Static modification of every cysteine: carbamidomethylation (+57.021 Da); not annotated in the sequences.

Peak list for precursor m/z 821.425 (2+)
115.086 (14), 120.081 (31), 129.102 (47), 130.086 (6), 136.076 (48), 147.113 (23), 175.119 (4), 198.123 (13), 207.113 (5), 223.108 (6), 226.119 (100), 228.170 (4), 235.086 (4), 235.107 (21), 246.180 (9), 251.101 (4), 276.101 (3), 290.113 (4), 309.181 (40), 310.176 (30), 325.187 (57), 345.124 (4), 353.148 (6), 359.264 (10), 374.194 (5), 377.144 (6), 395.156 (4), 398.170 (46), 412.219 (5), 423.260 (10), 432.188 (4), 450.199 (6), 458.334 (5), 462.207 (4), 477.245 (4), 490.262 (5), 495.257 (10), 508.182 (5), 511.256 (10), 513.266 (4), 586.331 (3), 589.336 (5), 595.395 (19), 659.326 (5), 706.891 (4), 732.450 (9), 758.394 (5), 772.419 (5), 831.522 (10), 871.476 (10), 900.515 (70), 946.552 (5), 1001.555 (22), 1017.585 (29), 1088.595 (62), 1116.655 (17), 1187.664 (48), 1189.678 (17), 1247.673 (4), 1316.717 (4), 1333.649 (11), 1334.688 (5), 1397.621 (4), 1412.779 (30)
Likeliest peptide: YSGSMVADVHHVLVK (secure)
PTMs: none
Formula: C73H116N20O21S
Calculated monoisotopic mass: 1640.8345 Da
Explained intensity: 27%
Neutral mass: 1640.835 Da
Labelled peaks: y1 +K = 147.113 | y2 +V = 246.180 | y3 +L = 359.264 | y4 +V = 458.334 | y5 +H = 595.395 | y6 +H = 732.450 | y7 +V = 831.522 | y8 +D = 946.552 | y9 +A = 1017.585 | y10 +V = 1116.655 | b2 +YS = 251.101 | b4 +GS = 395.156 | y1-H2O = 129.102 | y1-NH3 = 130.086 | y2-H2O = 228.170 | y12-H2O = 1316.717 | b3-H2O = 290.113 | b4-H2O = 377.144 | b5-H2O = 508.182 | a2 = 223.108 | GSM internal = 276.101 | VHH internal = 374.194 | imm(Y) = 136.076

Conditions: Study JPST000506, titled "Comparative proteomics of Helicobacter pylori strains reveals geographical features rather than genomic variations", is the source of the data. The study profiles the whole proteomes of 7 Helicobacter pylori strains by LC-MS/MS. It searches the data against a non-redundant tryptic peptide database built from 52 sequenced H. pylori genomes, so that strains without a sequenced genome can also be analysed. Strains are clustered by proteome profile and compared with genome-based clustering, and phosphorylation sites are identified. The sample: organism: Helicobacter pylori. Proteins were subjected to digestion with trypsin.